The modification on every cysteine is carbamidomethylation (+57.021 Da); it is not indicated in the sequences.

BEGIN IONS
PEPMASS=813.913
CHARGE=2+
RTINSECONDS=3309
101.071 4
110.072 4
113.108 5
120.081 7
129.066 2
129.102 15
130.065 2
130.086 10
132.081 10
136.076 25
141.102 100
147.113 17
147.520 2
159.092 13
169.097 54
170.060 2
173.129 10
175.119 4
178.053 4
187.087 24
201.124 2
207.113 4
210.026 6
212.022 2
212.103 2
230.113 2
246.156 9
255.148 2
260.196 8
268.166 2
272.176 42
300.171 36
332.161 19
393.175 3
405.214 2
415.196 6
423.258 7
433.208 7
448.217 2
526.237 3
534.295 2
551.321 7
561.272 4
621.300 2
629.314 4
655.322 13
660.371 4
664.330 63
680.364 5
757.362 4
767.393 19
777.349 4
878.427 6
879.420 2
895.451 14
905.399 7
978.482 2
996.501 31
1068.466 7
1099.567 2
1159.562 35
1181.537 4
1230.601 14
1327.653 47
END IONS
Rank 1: LWPAYTQSEQYLK
Confidence: 99%
Calculated monoisotopic mass: 1625.8090 Da; Intensity explained: 80%; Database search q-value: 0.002; Measured neutral mass: 1625.811 Da; Order not shown by the fragments: L1-W2
Labelled peaks:
int(PA-CO) 141.102
y11²⁺ 664.330
int(PA) 169.097
y11 1327.653
a2 272.176
b2 300.171
y9 1159.562
y8 996.501
immonium Y 136.076
int(PAY) 332.161
y6 767.393
y1 147.113
y1-H2O 129.102
y10 1230.601
y7 895.451
y11-H2O²⁺ 655.322
immonium W 159.092
y1-NH3 130.086
y2 260.196
y3 423.258
y4 551.321
int(PAYT) 433.208
y7-NH3 878.427
y5 680.364
immonium Q 101.071
int(YTQ) 393.175
y8-H2O 978.482
int(QYL) 405.214
int(TQ-H2O) 212.103
int(TQ) 230.113
y4-NH3 534.295

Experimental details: The sample under study is from Felis catus. Conditions of this sample: strain: domestic short hair; material: kidney; health: AA amyloidosis with renal failure; setting: animal shelter. Digestion was done with trypsin. For these measurements the instrument was Q Exactive and fragmentation was done by HCD.